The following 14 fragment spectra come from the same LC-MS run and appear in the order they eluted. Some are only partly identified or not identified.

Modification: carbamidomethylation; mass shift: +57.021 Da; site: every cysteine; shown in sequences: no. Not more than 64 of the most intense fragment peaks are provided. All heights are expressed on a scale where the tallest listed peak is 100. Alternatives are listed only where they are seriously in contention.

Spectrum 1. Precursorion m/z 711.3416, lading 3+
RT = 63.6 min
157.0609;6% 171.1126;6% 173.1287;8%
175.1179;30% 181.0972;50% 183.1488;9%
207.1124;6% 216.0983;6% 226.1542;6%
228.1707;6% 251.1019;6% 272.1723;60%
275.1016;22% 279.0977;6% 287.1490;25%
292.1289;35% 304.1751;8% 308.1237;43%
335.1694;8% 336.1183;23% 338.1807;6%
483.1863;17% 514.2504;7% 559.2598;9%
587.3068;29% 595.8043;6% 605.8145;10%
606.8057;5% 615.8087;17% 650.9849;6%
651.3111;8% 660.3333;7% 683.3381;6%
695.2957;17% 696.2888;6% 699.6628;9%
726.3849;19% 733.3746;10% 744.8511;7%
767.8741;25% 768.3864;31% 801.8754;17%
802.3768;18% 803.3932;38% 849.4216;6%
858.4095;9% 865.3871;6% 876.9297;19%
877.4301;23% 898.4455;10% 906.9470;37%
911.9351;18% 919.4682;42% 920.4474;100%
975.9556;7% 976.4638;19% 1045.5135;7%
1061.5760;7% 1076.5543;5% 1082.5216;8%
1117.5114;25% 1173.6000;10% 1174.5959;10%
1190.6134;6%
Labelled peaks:
  175.1179 y1 +R
  1061.5760 y8
  1190.6134 y9 +E
  595.8043 y9²⁺
  660.3333 y10²⁺ +E
  767.8741 y12²⁺ +SQ
  803.3932 y13²⁺ +A
  876.9297 y14²⁺ +F
  920.4474 y15²⁺ +S
  292.1289 b2 +YQ
  1173.6000 y9-NH3
  587.3068 y9-NH3²⁺
  911.9351 y15-NH3²⁺
  975.9556 y16-NH3²⁺
  275.1016 b2-NH3
  877.4301 y14²⁺ isotope
  976.4638 y16-NH3²⁺ isotope
  1174.5959 y9-NH3 isotope
Putative IDs:
#1 YQSFASQEEMEKEIQKR picked at isotope +1 | 99%
Measured neutral mass: 2131.003 Da (M+1 peak)
Residues whose order the peaks leave open: Y1-Q2, S6-Q7, M10-K16

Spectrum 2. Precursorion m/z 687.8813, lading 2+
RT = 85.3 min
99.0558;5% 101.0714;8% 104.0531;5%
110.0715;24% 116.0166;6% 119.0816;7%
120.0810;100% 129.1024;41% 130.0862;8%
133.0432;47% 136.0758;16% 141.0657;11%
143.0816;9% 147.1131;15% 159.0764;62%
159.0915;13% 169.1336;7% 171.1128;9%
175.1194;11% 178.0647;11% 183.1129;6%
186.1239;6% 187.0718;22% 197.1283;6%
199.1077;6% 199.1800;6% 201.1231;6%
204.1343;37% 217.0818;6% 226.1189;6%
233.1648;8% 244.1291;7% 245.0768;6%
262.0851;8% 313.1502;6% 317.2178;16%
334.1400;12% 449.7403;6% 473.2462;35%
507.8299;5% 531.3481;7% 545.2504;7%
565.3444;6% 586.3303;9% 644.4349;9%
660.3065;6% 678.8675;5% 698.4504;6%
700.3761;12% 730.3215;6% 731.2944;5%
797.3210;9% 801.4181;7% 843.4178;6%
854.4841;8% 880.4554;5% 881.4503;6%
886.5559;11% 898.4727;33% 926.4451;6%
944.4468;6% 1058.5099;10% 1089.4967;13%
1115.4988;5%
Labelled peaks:
  147.1131 y1 +K
  204.1343 y2 +G
  317.2178 y3 +I
  531.3481 y5 +TI
  644.4349 y6 +I
  886.5559 y8 +EL
  507.8299 y9²⁺ +K
  565.3444 y10²⁺ +D
  245.0768 b2 +DE
  730.3215 b6
  843.4178 b7 +I
  944.4468 b8 +T
  129.1024 y1-H2O
  130.0862 y1-NH3
  186.1239 y2-H2O
  926.4451 b8-H2O
  217.0818 a2
  678.8675 precursor-NH3²⁺
Putative IDs:
#1 DEDKELITIIGK picked at isotope +1 | 99%
Measured neutral mass: 1373.748 Da (M+1 peak)
Residues whose order the peaks leave open: D1-E2, E5-L6

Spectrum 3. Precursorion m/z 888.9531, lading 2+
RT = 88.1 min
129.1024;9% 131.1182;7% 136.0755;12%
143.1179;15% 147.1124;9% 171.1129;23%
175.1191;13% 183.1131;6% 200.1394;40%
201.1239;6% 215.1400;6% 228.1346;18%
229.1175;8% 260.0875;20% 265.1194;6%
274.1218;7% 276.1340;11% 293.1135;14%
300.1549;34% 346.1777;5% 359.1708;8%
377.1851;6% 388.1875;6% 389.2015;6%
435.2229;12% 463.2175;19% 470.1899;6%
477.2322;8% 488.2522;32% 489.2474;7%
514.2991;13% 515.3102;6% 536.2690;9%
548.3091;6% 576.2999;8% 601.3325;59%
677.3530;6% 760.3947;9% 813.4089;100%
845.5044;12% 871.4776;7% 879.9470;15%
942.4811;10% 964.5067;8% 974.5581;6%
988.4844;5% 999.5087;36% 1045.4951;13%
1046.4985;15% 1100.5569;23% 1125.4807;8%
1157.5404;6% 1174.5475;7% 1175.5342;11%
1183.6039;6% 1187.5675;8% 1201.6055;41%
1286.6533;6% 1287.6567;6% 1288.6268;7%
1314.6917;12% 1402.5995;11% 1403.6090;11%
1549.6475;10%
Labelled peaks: nothing assigned
Putative IDs: none found
Measured neutral mass: 1775.892 Da

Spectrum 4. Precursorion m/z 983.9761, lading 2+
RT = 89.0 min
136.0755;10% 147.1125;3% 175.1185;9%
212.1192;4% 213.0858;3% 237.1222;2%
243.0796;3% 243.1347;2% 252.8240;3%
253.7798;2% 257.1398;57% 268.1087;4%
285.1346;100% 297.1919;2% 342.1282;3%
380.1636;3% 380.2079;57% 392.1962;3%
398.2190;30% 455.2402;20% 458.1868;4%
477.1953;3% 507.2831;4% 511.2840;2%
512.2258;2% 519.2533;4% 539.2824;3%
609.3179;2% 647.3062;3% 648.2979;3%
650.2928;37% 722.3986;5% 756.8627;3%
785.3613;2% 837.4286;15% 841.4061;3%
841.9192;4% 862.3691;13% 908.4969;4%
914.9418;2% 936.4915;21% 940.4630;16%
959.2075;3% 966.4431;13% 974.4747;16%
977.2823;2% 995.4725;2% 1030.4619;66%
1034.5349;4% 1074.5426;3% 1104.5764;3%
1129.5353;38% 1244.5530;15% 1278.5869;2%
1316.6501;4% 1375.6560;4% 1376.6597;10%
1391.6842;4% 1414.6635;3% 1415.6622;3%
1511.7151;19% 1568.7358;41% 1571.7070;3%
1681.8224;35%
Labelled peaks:
  175.1185 y1 +R
  519.2533 y5
  650.2928 y6 +M
  862.3691 y8 +PD
  1030.4619 y10 +PA
  1129.5353 y11 +V
  1244.5530 y12 +D
  1414.6635 y14 +GL
  1511.7151 y15 +P
  1568.7358 y16 +G
  1681.8224 y17 +I
  841.4061 y17²⁺
  914.9418 y18²⁺ +F
  285.1346 b2 +HF
  398.2190 b3 +I
  455.2402 b4 +G
  609.3179 b6 +PG
  722.3986 b7 +L
  837.4286 b8 +D
  936.4915 b9 +V
  1104.5764 b11 +PA
  1316.6501 b13 +PD
  380.2079 b3-H2O
  257.1398 a2
  908.4969 a9
  974.4747 precursor-H2O²⁺
  213.0858 internal-PD
  1415.6622 y14 isotope
Putative IDs:
#1 HFIGPGLDVPAPDMGTGER picked at isotope +1 | 99%
Measured neutral mass: 1965.938 Da (M+1 peak)
Residues whose order the peaks leave open: P10-A11, P12-D13, G15-E18

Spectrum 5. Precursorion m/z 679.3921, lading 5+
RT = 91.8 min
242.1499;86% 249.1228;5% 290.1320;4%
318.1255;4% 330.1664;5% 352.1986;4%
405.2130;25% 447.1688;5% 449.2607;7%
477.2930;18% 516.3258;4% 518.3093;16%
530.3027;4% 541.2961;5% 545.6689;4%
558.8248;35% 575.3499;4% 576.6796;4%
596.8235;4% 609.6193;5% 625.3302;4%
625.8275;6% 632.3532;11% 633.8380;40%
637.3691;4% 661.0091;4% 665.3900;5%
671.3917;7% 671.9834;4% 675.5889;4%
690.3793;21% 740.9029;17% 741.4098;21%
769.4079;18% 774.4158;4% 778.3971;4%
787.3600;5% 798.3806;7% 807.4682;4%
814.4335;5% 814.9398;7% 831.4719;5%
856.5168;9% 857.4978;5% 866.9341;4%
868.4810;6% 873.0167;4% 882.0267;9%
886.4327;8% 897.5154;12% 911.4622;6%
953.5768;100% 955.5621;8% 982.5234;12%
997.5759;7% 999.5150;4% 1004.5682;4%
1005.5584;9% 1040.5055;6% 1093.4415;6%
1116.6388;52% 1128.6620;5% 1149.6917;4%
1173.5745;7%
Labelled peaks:
  518.3093 y4
  632.3532 y5 +N
  769.4079 y6 +H
  868.4810 y7 +V
  982.5234 y8 +N
  541.2961 y9²⁺ +V
  633.8380 y11²⁺ +GQ
  690.3793 y12²⁺ +L
  740.9029 y13²⁺ +T
  814.4335 y14²⁺ +F
  330.1664 b3 +LDT
  1149.6917 b10
  575.3499 b10²⁺
  882.0267 b16²⁺
  955.5621 b17²⁺ +F
  637.3691 b17³⁺
  596.8235 y10-NH3²⁺
  625.3302 y11-NH3²⁺
  999.5150 y18-H2O²⁺
  873.0167 b16-H2O²⁺
  997.5759 b18-NH3²⁺
  625.8275 y11-NH3²⁺ isotope
  741.4098 y13²⁺ isotope
  814.9398 y14²⁺ isotope
Putative IDs:
#1 LDTLKTKLHVKPSISTFTLGQVNVHNPFVR picked at isotope +3 | 90%
Measured neutral mass: 3391.924 Da (M+3 peak)
Residues whose order the peaks leave open: L1-T3, L4-V10, K11-T16, G20-Q21, P27-R30

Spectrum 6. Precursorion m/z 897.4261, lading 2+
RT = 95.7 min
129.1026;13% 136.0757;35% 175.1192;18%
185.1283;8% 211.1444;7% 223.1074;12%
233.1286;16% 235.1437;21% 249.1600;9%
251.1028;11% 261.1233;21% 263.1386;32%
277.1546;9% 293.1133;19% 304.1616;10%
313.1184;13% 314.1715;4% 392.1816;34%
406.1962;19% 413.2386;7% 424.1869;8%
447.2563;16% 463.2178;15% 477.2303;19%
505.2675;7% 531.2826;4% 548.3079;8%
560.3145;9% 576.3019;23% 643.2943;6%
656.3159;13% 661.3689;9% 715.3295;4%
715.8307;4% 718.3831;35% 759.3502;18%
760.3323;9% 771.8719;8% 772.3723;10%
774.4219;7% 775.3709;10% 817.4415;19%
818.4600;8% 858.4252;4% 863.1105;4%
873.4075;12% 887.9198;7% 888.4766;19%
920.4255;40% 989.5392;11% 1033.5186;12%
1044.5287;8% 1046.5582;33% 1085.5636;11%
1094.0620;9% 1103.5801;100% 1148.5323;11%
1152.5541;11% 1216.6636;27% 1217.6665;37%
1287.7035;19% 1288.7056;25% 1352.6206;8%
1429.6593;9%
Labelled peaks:
  175.1192 y1 +R
  304.1616 y2 +E
  920.4255 y7
  1033.5186 y8 +L
  1148.5323 y9 +D
  643.2943 y10²⁺ +H
  1429.6593 y12 +GS
  715.3295 y12²⁺
  771.8719 y13²⁺ +L
  251.1028 b2 +SY
  760.3323 b7
  873.4075 b8 +L
  223.1074 a2
  887.9198 precursor-H2O²⁺
  136.0757 Imm-Y
  715.8307 y12²⁺ isotope
  772.3723 y13²⁺ isotope
Putative IDs:
#1 SYLGSHDLPGWFEER picked at isotope +1 | 90%
Measured neutral mass: 1792.838 Da (M+1 peak)
Residues whose order the peaks leave open: S1-Y2, G4-S5, P9-E13

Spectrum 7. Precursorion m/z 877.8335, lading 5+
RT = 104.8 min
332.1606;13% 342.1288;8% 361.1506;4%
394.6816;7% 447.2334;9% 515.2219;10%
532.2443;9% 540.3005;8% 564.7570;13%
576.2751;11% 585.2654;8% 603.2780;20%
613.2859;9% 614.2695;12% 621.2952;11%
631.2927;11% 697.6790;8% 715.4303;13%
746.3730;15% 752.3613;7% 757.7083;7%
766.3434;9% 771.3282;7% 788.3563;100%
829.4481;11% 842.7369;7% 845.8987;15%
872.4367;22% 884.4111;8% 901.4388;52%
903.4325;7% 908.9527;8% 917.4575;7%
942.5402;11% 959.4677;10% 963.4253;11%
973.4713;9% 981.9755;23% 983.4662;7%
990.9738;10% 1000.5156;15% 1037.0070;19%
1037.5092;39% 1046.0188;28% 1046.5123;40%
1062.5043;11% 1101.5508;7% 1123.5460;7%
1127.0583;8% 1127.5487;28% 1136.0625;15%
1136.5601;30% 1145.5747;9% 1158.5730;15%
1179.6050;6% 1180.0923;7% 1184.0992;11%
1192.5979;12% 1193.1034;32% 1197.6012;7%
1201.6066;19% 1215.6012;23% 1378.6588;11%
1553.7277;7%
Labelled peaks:
  447.2334 y3 +WNK
  576.2751 y4 +E
  788.3563 y6 +PD
  394.6816 y6²⁺
  901.4388 y7 +L
  1000.5156 y8 +V
  1101.5508 y9 +T
  1158.5730 y10 +G
  1215.6012 y11 +G
  1378.6588 y12 +Y
  990.9738 y18²⁺
  631.2927 b5
  515.2219 b9²⁺
  564.7570 b10²⁺ +V
  621.2952 b11²⁺ +L
  917.4575 b16²⁺
  981.9755 b17²⁺ +E
  1046.0188 b18²⁺ +Q
  697.6790 b18³⁺
  1201.6066 b21²⁺ +PTI
  771.3282 y6-NH3
  884.4111 y7-NH3
  1197.6012 y11-H2O
  613.2859 b5-H2O
  614.2695 b5-NH3
  908.9527 b16-NH3²⁺
  973.4713 b17-NH3²⁺
  1037.0070 b18-H2O²⁺
  1037.5092 b18-NH3²⁺
  1136.0625 b20-H2O²⁺
  1136.5601 b20-NH3²⁺
  1192.5979 b21-H2O²⁺
  1193.1034 b21-NH3²⁺
  332.1606 internal-PYA
  342.1288 internal-PDE
  603.2780 internal-PSSPYA
  1046.5123 b18²⁺ isotope
Putative IDs:
#1 QHVHEPGDEVLIIHTQEQPTIPSSPYAYGGTVLPDEWNK picked at isotope +3 | 90%
Measured neutral mass: 4384.131 Da (M+3 peak)
Residues whose order the peaks leave open: Q1-E5, P6-E9, I12-Q16, P19-I21, P22-A27, P34-D35, W37-K39

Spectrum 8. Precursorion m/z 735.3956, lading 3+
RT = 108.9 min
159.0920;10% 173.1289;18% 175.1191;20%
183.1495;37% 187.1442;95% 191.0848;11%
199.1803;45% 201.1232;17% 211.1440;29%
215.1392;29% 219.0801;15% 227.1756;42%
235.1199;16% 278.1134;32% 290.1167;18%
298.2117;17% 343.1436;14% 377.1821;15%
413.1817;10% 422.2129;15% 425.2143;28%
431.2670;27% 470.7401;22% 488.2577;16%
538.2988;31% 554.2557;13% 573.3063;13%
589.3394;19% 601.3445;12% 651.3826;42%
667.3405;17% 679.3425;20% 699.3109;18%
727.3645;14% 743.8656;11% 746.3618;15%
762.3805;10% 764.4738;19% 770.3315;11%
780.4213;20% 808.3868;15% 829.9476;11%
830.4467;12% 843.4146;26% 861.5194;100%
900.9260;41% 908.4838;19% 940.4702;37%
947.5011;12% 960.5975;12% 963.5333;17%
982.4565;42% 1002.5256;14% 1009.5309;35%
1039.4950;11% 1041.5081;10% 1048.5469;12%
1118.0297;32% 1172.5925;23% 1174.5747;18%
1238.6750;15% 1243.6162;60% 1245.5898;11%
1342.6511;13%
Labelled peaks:
  175.1191 y1 +R
  425.2143 y3 +SY
  538.2988 y4 +L
  651.3826 y5 +I
  764.4738 y6 +L
  861.5194 y7 +P
  431.2670 y7²⁺
  960.5975 y8 +V
  1238.6750 y10 +YD
  829.9476 y14²⁺
  201.1232 b2 +VT
  1342.6511 b12
  343.1436 b3-H2O
  173.1289 a2
  699.3109 internal-PHSVYD
  830.4467 y14²⁺ isotope
Putative IDs:
#1 VTCIAPHSVYDVPLILSYR picked at isotope +1 | 99%
Measured neutral mass: 2203.165 Da (M+1 peak)
Residues whose order the peaks leave open: V1-T2, C3-A5, P6-V9, Y10-D11, S17-Y18

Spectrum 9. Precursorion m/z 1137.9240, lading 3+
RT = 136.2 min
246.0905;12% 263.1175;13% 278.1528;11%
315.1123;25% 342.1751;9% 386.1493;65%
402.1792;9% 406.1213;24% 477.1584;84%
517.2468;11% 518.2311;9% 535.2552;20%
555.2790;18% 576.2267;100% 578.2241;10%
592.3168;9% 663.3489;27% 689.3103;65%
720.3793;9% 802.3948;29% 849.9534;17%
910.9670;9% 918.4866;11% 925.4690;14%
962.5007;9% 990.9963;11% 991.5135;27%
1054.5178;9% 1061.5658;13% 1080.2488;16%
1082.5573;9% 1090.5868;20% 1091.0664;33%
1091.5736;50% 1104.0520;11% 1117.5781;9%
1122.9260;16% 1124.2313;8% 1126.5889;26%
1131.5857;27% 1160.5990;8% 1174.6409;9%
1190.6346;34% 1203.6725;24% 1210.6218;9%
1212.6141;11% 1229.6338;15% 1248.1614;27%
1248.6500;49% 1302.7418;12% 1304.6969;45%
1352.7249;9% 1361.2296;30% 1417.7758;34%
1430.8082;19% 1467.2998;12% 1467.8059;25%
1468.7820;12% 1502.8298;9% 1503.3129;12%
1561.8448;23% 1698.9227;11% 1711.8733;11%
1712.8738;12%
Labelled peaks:
  278.1528 y2 +MK
  535.2552 y4 +QE
  663.3489 y5 +K
  246.0905 b2 +[Carbamyl]-MA
  406.1213 b3 +C
  477.1584 b4 +A
  576.2267 b5 +V
  689.3103 b6 +L
  802.3948 b7 +L
  1229.6338 b11
  1711.8733 b15
  517.2468 y4-H2O
  518.2311 y4-NH3
  910.9670 y15-NH3²⁺
  1212.6141 b11-NH3
  402.1792 internal-ACAV
  1712.8738 b15 isotope
Putative IDs:
#1 [Carbamyl]-MACAVLLLDKAPTFHHM[Oxidation]QVLVNTVKQEMK | 35%
Measured neutral mass: 3410.750 Da

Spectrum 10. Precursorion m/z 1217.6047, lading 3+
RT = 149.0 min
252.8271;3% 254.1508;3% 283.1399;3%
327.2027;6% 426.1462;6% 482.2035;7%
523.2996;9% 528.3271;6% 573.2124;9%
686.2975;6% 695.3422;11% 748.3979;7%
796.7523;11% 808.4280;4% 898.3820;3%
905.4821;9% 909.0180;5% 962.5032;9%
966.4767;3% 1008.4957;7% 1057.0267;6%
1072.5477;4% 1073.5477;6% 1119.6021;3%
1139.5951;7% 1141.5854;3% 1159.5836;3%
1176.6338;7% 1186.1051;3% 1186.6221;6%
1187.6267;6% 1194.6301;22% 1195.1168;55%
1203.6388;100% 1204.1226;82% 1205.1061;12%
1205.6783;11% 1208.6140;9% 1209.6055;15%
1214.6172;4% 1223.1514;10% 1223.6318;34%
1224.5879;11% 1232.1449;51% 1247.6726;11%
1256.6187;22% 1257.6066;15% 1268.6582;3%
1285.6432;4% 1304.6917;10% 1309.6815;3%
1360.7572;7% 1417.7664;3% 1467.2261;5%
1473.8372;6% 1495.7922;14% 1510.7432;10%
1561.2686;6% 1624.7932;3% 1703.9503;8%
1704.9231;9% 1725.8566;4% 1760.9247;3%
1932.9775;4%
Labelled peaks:
  523.2996 y4
  695.3422 y6 +GD
  808.4280 y7 +I
  1072.5477 y9 +TY
  1285.6432 y11 +NV
  1495.7922 y13 +PI
  748.3979 y13²⁺
  966.4767 y17²⁺
  1624.7932 y28²⁺
  254.1508 b3-H2O
  1073.5477 y9 isotope
Putative IDs:
#1 VTAEQTSWELVCSLLGESYPINVTYIGDGKYR picked at isotope +2 | 90%
Measured neutral mass: 3649.792 Da (M+2 peak)
Residues whose order the peaks leave open: V1-E4, Q5-L15, G16-Y19, P20-I21, N22-V23, T24-Y25, G27-D28, G29-R32

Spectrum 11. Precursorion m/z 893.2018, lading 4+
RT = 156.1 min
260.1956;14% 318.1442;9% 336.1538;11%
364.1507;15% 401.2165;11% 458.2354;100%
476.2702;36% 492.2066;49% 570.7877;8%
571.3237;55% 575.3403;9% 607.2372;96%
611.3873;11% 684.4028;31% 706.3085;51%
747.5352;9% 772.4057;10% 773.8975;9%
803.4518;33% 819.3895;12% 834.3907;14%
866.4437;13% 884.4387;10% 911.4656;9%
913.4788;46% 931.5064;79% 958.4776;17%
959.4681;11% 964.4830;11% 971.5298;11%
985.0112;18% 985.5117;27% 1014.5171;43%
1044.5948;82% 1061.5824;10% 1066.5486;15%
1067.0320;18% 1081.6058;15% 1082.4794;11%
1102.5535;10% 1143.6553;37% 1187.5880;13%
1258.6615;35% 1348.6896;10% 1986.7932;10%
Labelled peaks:
  401.2165 y3 +PER
  458.2354 y4 +G
  571.3237 y5 +L
  684.4028 y6 +I
  913.4788 y8 +ND
  1014.5171 y9 +T
  1187.5880 y20²⁺
  611.3873 b6
  911.4656 b16²⁺
  985.0112 b17²⁺ +F
  1066.5486 b18²⁺ +Y
  985.5117 b17²⁺ isotope
Putative IDs:
#1 AAKLNIAMSFFVDHLYFYATSYTNDILGPER picked at isotope +2 | 85%
Measured neutral mass: 3568.778 Da (M+2 peak)
Residues whose order the peaks leave open: A1-I6, A7-F11, V12-Y16, A19-Y22, N24-D25, P29-R31

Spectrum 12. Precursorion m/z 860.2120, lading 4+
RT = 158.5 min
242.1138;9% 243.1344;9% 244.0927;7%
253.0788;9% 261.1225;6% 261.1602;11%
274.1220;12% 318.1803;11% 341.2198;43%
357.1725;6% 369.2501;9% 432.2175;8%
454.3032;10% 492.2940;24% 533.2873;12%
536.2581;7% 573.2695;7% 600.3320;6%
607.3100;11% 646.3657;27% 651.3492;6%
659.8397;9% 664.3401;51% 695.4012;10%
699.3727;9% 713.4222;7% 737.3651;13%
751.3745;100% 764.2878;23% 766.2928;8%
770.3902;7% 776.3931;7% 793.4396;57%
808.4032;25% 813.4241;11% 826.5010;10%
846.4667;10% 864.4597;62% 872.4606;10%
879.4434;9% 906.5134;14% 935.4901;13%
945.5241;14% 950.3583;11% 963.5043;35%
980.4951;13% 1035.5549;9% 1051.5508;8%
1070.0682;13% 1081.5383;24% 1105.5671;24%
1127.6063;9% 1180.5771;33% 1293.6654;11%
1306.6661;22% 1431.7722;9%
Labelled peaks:
  492.2940 y4
  664.3401 y6 +GD
  751.3745 y7 +S
  864.4597 y8 +L
  1180.5771 y11 +GCV
  1293.6654 y12 +I
  963.5043 y18²⁺
  1070.0682 y20²⁺ +NV
  1306.6661 y24²⁺
  341.2198 b3 +NIL
  454.3032 b4 +I
  713.4222 b7 +TSA
  826.5010 b8 +L
  945.5241 y9-H2O
  695.4012 b7-H2O
  261.1225 internal-PY
  318.1803 internal-VFA
Putative IDs:
#1 NILITSALPYVNNVPHLGN[Deamidated]IIGCVLSGDVFAR | 75%
Measured neutral mass: 3436.819 Da

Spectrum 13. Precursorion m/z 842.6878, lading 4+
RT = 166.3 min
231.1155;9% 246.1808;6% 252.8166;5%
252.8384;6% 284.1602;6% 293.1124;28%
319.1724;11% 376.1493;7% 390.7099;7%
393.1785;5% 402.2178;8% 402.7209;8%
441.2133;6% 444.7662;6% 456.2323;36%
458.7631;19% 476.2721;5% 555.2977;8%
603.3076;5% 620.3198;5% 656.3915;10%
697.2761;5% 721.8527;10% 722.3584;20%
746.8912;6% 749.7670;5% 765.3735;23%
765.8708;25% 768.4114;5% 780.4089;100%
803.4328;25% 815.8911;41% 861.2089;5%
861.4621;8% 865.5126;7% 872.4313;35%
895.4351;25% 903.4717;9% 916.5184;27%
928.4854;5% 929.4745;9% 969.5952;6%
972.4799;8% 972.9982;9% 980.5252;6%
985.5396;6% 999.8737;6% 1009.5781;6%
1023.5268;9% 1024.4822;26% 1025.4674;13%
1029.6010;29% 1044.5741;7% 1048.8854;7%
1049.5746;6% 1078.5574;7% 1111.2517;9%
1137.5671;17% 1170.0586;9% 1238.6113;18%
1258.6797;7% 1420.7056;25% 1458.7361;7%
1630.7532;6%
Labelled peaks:
  319.1724 y3 +SGR
  456.2323 y4 +H
  555.2977 y5 +V
  780.4089 y7 +PQ
  390.7099 y7²⁺
  895.4351 y8 +D
  1024.4822 y9 +E
  1137.5671 y10 +L
  1238.6113 y11 +T
  721.8527 y13²⁺ +GF
  765.3735 y14²⁺ +S
  1630.7532 y15 +T
  815.8911 y15²⁺
  872.4313 y16²⁺ +L
  972.4799 y18²⁺ +SL
  656.3915 b6
  803.4328 b7 +M[Oxidation]
  402.2178 b7²⁺
  916.5184 b8 +L
  458.7631 b8²⁺
  1029.6010 b9 +L
  746.8912 b13-NH3²⁺
  293.1124 internal-YE
  393.1785 internal-TSGF
  402.7209 b7²⁺ isotope
  722.3584 y13²⁺ isotope
  765.8708 y14²⁺ isotope
Putative IDs:
#1 SLKDLVM[Oxidation]LLYETSLLTSGFTLEDPQVHSGR picked at isotope +2 | 99%
Measured neutral mass: 3366.722 Da (M+2 peak)
Residues whose order the peaks leave open: S1-V6, Y10-T12, S13-L14, G18-F19, P24-Q25, S28-R30

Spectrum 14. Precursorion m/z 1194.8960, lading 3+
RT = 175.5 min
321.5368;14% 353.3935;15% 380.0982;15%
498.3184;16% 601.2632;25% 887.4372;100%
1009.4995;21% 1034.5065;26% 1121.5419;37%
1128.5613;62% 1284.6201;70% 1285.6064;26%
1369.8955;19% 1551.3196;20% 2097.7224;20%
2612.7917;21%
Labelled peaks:
  887.4372 y7
  1034.5065 y8 +F
  1121.5419 y9 +S
  1284.6201 y10 +Y
  601.2632 b5
Putative IDs:
#1 EGEWVSM[Oxidation]GVVSDGSYGIEEGLVYSFPVQICDR picked at isotope +2 | 60%
Measured neutral mass: 3581.666 Da (M+2 peak)

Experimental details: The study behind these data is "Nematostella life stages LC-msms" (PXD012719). Sample organism: Nematostella vectensis. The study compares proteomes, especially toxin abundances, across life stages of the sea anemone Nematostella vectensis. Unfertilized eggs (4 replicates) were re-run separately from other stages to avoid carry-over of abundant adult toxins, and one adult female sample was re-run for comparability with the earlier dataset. Proteins were subjected to digestion with trypsin. Spectra from Q Exactive, fragmentation method HCD.